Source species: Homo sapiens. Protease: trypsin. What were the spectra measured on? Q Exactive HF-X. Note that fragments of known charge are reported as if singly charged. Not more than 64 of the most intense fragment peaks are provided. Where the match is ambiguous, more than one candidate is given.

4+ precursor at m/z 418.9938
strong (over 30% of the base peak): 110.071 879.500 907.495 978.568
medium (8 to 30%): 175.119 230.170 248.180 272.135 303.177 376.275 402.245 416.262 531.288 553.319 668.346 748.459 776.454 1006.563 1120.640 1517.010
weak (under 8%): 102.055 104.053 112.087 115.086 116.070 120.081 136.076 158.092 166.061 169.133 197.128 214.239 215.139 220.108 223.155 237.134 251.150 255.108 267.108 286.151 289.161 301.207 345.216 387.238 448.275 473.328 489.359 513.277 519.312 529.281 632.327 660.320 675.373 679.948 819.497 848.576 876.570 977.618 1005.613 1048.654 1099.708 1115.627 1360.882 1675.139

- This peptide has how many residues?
  It contains 10 residues.

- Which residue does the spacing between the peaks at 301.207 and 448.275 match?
  The peaks are 147.068 apart, matching phenylalanine (F) with residue mass 147.068.

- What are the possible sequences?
  [TMT6plex]-AFAK[TMT6plex]EDHLQR [0.99]

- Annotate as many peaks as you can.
  110.071 is imm. H; 175.119 is y1+; 230.170 is tag ion; 668.346 is y5+; 1120.640 is b6+; 416.262 is y3+; 553.319 is y4+; 303.177 is y2+; 120.081 is imm. F; 876.570 is b4+; 448.275 is b2+; 102.055 is imm. E; 158.092 is y1-NH3+; 301.207 is b1+; 286.151 is y2-NH3+; 112.087 is imm. R-NH3; 1005.613 is b5+; 519.312 is b3+; 848.576 is a4+; 977.618 is a5+

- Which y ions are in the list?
  y1, y2, y3, y4 and y5.

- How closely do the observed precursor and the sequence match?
  The calculated m/z equals 418.9938; accordingly, the error equals -0.1 ppm.